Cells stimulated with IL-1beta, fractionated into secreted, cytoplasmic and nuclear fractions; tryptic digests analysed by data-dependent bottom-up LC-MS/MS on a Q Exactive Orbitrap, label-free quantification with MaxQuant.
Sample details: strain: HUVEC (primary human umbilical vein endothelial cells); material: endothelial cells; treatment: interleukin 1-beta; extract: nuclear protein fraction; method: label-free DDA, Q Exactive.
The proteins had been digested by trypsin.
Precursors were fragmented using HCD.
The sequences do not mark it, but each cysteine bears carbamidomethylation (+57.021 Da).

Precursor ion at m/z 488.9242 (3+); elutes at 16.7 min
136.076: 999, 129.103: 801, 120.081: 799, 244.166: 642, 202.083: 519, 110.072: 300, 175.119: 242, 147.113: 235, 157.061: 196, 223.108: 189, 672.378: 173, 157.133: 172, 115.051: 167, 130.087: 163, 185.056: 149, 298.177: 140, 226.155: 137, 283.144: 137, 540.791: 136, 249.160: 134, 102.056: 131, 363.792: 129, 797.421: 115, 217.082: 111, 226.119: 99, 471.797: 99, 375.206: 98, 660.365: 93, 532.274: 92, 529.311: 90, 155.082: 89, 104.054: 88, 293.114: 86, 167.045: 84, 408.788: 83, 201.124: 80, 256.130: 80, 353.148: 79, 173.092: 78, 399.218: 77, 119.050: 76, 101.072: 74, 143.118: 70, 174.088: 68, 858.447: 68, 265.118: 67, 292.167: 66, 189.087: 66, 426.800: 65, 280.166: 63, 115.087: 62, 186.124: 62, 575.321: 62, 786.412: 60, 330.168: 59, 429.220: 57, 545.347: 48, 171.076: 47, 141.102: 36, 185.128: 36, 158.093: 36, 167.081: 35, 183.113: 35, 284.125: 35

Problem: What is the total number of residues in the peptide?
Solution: It has 13 residues.

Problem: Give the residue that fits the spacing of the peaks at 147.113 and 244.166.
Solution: The gap amounts to 97.053; the matching residue is proline (P) at residue mass 97.053.

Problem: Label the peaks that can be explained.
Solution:
y1: 147.113
y2: 244.166
y3: 375.206
y5: 575.321
y6: 672.378
y7: 786.412
b2: 202.083
y1-H2O: 129.103
y1-NH3: 130.087
y2-H2O: 226.155
b2-NH3: 185.056
b3-H2O: 283.144
b3-NH3: 284.125
a2: 174.088
int. PSL-H2O: 280.166
int. PSL: 298.177
int. PSLM: 429.220
Imm-M: 104.054
Imm-Y: 136.076

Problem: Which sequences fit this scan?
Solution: SNVSYKNPSLMPK
Estimated probability: 0.99
Alternative assignments: -

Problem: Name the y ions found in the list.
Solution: y1, y2, y3, y5, y6 and y7.

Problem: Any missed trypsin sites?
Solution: 1 in total, after K6.

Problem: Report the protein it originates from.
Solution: FACT complex subunit SPT16 (SUPT16H, Q9Y5B9), residues 508 to 520.